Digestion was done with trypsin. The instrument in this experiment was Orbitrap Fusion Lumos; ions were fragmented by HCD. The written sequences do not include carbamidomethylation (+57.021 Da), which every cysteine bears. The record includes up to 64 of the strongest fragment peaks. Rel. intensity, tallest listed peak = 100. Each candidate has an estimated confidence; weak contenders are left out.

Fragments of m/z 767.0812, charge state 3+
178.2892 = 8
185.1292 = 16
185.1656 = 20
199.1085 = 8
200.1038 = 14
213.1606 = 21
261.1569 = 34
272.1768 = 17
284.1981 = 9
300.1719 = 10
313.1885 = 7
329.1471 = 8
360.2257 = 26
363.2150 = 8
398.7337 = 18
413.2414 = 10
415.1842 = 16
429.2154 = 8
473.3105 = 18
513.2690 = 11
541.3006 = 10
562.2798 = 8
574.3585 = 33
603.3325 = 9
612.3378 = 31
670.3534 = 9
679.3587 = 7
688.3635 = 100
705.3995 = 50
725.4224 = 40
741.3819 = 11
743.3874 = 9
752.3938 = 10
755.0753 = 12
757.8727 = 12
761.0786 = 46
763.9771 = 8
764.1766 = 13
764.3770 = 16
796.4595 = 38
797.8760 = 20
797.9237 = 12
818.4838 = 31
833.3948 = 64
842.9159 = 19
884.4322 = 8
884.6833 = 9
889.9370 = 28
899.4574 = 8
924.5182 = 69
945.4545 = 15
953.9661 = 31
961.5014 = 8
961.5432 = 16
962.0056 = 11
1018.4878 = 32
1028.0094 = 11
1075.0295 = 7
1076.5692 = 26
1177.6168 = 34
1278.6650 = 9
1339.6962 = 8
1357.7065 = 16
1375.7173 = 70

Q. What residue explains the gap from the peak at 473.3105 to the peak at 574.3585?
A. Gap: 101.0480 | Match: threonine (T) | Residue mass: 101.0477

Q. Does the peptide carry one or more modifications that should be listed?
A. Yes, this peptide has methylation on E14.

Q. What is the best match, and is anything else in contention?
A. VLAEQALAQPTTDE(+14.02)LMTLVNK [highly likely, 90%]

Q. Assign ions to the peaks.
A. 185.13: internal LA; 185.17: a2; 199.11: internal PT; 200.10: internal QA; 213.16: b2; 261.16: y2; 284.20: b3; 313.19: internal QAL; 329.15: internal AEQ; 360.23: y3; 413.24: b4; 415.18: internal PTTD; 473.31: y4; 541.30: b5; 574.36: y5; 612.34: b6; 679.36: y12-18^2+; 688.36: y12^2+; 705.40: y6; 725.42: b7; 743.39: y13-18^2+; 752.39: y13^2+; 761.08: p-18^3+; 796.46: b8; 818.48: y7; 924.52: b9; 961.54: y8; 1076.57: y9; 1177.62: y10; 1278.67: y11; 1357.71: y12-18; 1375.72: y12

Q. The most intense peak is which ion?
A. Peak m/z 688.3635 -> y12^2+: the last 12 residues (PTTDELMTLVNK), charge 2+.

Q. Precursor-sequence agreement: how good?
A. The theoretical m/z is 767.0786, which gives an error of +3.3 ppm.

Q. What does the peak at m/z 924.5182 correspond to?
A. m/z: 924.5182 | Ion: b9 | Description: the first 9 residues (VLAEQALAQ), charge 1+